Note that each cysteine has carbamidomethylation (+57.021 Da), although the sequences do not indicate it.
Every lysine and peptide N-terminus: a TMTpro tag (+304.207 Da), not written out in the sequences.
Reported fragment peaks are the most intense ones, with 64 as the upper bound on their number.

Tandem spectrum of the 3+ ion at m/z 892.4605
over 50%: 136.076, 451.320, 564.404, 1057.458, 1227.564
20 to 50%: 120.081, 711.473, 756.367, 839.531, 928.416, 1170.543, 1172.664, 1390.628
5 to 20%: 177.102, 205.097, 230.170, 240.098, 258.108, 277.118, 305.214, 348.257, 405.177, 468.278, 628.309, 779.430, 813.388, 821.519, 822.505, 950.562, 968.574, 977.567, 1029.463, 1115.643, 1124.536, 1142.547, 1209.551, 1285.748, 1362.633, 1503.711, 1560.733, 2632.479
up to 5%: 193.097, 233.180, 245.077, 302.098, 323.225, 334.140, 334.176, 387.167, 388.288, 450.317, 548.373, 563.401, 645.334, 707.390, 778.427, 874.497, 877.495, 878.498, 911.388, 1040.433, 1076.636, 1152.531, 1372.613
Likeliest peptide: YCQGDEIGYLGFEQFLK, very strong, 99%
Modified residues: only the fixed ones | Theoretical neutral mass: 2674.3598 Da | Error: -0.1 ppm | Backbone bonds with an ion: 16 of 16 | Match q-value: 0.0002 | Taxon: Rattus norvegicus | Precursor neutral mass: 2674.360 Da | Residues the ladder does not order: none
Annotated peaks: y1 (451.320) | y2 (564.404) | y3 (711.473) | y4 (839.531) | y5 (968.574) | y6 (1115.643) | y7 (1172.664) | y8 (1285.748) | b1 (468.278) | b2 (628.309) | b3 (756.367) | b4 (813.388) | b5 (928.416) | b6 (1057.458) | b7 (1170.543) | b8 (1227.564) | b9 (1390.628) | b10 (1503.711) | b11 (1560.733) | y4-H2O (821.519) | y4-NH3 (822.505) | y5-H2O (950.562) | b5-NH3 (911.388) | b6-NH3 (1040.433) | b7-H2O (1152.531) | b8-H2O (1209.551) | b9-H2O (1372.613) | a6 (1029.463) | a7 (1142.547) | a9 (1362.633) | int. GF-CO (177.102) | int. GF (205.097) | int. EQ-H2O (240.098) | int. DE (245.077) | int. EQ (258.108) | int. FE (277.118) | int. GDE (302.098) | int. GFE (334.140) | int. IGY (334.176) | int. FEQ-H2O (387.167) | int. FEQ (405.177) | immonium F (120.081) | immonium Y (136.076) | tag ion (305.214)

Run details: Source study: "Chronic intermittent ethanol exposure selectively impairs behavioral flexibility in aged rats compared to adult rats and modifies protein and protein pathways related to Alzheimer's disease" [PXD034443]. The sample originates from Rattus norvegicus. The sample: material: hippocampus; time: young adult (8 weeks old at start); tmt mix: ethanol gavage and water gavage rats; fraction: 6. Cleaved with trypsin. Mass spectrometer used: Q Exactive HF.